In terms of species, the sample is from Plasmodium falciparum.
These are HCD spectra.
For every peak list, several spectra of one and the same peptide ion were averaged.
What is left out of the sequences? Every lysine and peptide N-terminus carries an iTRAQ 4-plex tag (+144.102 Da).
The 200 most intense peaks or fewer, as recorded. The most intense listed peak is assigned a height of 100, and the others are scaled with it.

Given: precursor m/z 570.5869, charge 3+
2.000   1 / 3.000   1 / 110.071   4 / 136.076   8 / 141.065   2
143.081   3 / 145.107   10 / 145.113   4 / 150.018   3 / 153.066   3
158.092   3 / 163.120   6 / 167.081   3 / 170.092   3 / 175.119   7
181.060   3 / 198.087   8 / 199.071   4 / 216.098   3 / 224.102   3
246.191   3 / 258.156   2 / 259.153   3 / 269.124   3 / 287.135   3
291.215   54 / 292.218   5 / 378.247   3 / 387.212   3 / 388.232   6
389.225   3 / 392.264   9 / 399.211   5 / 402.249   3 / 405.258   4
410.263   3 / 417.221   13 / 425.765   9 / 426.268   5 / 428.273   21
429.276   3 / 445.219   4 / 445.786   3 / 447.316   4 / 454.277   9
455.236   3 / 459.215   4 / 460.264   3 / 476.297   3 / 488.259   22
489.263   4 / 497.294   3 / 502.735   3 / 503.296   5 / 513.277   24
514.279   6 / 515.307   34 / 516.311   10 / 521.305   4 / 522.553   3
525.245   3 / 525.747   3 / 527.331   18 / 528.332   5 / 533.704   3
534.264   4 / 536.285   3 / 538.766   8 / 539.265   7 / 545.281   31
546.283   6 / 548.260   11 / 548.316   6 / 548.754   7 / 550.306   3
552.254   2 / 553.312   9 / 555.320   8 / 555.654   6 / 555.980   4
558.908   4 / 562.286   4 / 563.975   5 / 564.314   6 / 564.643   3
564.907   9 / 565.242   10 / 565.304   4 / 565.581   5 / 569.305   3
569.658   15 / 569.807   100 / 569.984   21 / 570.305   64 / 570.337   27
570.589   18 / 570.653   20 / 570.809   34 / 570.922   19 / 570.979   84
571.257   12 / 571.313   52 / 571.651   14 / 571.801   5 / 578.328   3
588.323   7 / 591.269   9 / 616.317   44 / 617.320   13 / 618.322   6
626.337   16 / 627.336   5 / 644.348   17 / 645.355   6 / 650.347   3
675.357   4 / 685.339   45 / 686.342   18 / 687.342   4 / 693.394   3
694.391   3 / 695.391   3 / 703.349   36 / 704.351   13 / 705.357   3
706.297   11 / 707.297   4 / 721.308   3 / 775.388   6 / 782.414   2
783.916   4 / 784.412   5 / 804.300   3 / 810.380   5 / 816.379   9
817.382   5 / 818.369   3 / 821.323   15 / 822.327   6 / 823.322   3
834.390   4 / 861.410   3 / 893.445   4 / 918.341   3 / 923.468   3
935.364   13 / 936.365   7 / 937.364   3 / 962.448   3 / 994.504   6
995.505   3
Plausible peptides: {"MNSNDDNMESHK": "secure"}
Modifications: only the fixed ones; Calculated monoisotopic mass: 1708.7389 Da; Residues whose order the peaks leave open: M1-N4
Identified fragments: imm(H) = 110.071, whole tag = 145.107, y3++ = 258.156, y1+ = 291.215, y1+ 13C = 292.218, y2-H2O+ = 410.263, y2+ = 428.273, y2+ 13C = 429.276, y6++ = 445.219, b3-H2O+ = 459.215, y3-H2O+ = 497.294, y7++ = 502.735, y3+ = 515.307, y3+ 13C = 516.311, prec-NH3+++ = 564.907, prec-NH3+++ 13C = 565.242, prec-NH3+++ 13C2 = 565.581, prec+++ = 570.589, prec+++ 13C = 570.922, prec+++ 13C2 = 571.257, b4+ = 591.269, y4-H2O+ = 626.337, y4-H2O+ 13C = 627.336, y4+ = 644.348, y4+ 13C = 645.355, b5+ = 706.297, b5+ 13C = 707.297, y5+ = 775.388, b6-NH3+ = 804.300, b6+ = 821.323, b6+ 13C = 822.327, b6+ 13C2 = 823.322, b7-NH3+ = 918.341, b7+ = 935.364, b7+ 13C = 936.365, b7+ 13C2 = 937.364